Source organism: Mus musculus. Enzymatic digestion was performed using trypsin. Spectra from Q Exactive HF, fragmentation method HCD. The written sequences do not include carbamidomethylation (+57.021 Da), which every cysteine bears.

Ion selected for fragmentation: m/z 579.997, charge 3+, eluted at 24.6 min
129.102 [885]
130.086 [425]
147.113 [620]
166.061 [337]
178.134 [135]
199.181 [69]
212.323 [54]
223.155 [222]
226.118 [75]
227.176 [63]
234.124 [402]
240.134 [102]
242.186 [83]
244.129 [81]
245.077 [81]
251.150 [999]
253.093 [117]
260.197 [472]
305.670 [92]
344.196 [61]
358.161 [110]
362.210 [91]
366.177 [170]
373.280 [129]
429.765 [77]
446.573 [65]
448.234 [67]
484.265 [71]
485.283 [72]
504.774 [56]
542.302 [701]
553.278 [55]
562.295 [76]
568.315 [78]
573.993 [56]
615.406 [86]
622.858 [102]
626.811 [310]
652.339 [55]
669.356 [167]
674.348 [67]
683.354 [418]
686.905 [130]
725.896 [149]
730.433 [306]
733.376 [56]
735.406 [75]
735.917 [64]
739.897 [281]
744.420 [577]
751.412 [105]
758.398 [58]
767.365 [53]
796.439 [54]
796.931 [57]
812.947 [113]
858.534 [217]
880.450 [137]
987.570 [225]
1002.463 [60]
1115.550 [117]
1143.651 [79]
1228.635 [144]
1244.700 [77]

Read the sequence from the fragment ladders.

The precursor has m/z 579.997 and charge 3+, which gives a neutral mass of 1736.969 Da.

The y series goes from the C-terminus, and its starting value is water plus a proton (19.018):
y1 147.113: +128.095 = K
y2 260.197: +113.084 = L/I
y3 373.280: +113.083 = L/I
y5 615.406: +242.126 = a gap (could be E + L/I, or K + N, in either order)
y6 730.433: +115.027 = D
y7 858.534: +128.101 = K
y8 987.570: +129.036 = E
y10 1143.651: +156.081 = a gap (could be G + V, in either order)
y11 1244.700: +101.049 = T
MH+ - last y ion: 493.28 = residues left unassigned

b series | from N-terminus | start H+ (1.007):
b2 251.150: +250.143 = a gap (could be H + L/I, in either order)
b3 366.177: +115.027 = D
b 652.339: +286.162 = residues left unassigned
b 751.412: +99.073 = V
b 880.450: +129.038 = E

Joining the ladders at b 366.177 and y 1244.700: 128.11 = K
Joining the ladders at b 652.339 and y 1143.651: 57.01 = G

What the steps support is [gap 250.143]DKTGVEKD[gap 242.126]LLK; they leave the rest open. Mass does not tell L from I, so L stands for either.

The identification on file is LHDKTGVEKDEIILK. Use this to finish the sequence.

LH weighs 250.143, for the gap of 250.143.
EI weighs 242.127, for the gap of 242.126.
Total: 1736.967 Da calculated, 1736.969 Da from the precursor.

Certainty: 99%
Peak assignments:
y1 147.113
y2 260.197
y3 373.280
y5 615.406
y6 730.433
y7 858.534
y7^2+ 429.765
y8 987.570
y10 1143.651
y11 1244.700
y11^2+ 622.858
y12^2+ 686.905
y13^2+ 744.420
y14^2+ 812.947
y14^3+ 542.302
b2 251.150
b3 366.177
b6 652.339
b7 751.412
b8 880.450
b9^2+ 504.774
b10^2+ 562.295
b11^2+ 626.811
b12^2+ 683.354
b13^2+ 739.897
b14^2+ 796.439
y1-H2O 129.102
y1-NH3 130.086
y2-H2O 242.186
y8-H2O^2+ 485.283
y13-H2O^2+ 735.406
b10-H2O^2+ 553.278
b12-H2O^2+ 674.348
a2 223.155
precursor-H2O^3+ 573.993
internal II-CO 199.181
internal II 227.176
internal DK 244.129
internal DE 245.077
internal HD 253.093
internal DEI 358.161